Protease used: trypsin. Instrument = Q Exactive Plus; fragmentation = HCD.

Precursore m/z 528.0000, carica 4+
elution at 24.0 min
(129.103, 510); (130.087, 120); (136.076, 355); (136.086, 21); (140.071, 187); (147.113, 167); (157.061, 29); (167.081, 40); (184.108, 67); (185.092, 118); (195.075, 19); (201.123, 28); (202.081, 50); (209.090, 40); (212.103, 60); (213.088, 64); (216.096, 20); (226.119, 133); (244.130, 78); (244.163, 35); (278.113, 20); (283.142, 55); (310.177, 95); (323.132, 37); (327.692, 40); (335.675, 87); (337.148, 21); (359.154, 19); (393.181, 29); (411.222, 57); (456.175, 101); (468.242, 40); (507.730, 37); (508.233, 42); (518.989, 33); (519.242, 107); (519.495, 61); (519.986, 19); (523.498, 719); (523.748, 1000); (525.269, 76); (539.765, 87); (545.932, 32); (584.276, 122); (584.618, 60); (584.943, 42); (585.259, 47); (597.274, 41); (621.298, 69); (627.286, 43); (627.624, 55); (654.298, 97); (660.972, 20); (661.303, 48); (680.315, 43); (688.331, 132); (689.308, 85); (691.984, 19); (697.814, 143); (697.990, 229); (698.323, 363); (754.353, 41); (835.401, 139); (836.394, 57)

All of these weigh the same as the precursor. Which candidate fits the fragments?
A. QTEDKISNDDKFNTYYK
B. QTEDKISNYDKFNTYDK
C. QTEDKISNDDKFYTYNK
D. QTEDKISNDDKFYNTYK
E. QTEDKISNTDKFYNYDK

Selected: D, QTEDKISNDDKFYNTYK.

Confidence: confident
Peaks accounted for:
ion	m/z
prec-NH3++++	523.748
prec-H2O++++	523.498
y1-H2O	129.103
b6-NH3	698.323
immonium Y	136.076
y1	147.113
y11++	697.814
y6	835.401
y5	688.331
y14+++	584.276
y1-NH3	130.087
b4-H2O	456.175
y10++	654.298
y2	310.177
y8++	539.765
y11-NH3++	689.308
int DK	244.130
y4	525.269
b2-NH3	213.088
b2-H2O	212.103
y3	411.222
y15+++ isotope	627.624
int SN	202.081
b5-NH3	585.259
y15+++	627.286
y4-NH3	508.233
y9++	597.274
y12++	754.353
b9-NH3++	507.730
y13+++	545.932
b7-NH3++	393.181
int IS	201.123
y16+++	660.972
int NT	216.096
int YN	278.113
b3	359.154